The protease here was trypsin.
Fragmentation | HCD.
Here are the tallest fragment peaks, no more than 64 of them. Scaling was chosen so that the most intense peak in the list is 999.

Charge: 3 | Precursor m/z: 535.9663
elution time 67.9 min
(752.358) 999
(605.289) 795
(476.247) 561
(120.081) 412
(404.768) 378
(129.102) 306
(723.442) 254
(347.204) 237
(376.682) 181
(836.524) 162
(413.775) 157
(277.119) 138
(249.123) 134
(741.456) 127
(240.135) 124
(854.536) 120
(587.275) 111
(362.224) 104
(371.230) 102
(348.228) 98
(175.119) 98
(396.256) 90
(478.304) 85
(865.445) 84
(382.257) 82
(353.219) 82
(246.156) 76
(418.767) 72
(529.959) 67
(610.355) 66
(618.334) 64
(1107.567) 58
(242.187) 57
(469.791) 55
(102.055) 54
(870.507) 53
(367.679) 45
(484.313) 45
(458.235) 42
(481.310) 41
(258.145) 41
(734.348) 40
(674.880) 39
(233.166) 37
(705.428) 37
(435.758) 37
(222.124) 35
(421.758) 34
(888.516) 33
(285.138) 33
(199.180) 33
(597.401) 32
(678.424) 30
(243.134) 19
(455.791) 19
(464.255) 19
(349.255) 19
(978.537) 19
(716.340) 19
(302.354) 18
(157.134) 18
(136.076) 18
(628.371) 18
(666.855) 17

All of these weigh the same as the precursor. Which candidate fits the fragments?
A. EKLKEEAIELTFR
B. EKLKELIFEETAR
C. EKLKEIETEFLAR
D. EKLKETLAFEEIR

Answer: B
Ion types: b and y; matched: 8 for A, 16 for B, 13 for C and 9 for D.

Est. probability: 0.99
Explained peaks:
y6 752.358
y5 605.289
y4 476.247
immonium F 120.081
b6-18 723.442
y3 347.204
y6^2+ 376.682
b7-18 836.524
internal-FE 277.119
internal-FE-28 249.123
b6 741.456
b2-18 240.135
b7 854.536
y5-18 587.275
b6-18^2+ 362.224
b3 371.230
y1 175.119
y7 865.445
b3-18 353.219
y2 246.156
b7-18^2+ 418.767
precursor-18^3+ 529.959
b5-18 610.355
y10^2+ 618.334
y9 1107.567
internal-KL 242.187
a1 102.055
y6-18^2+ 367.679
internal-LKEL 484.313
y4-18 458.235
b4-18 481.310
b2 258.145
y6-18 734.348
y11^2+ 674.880
internal-EL 243.134
b5 628.371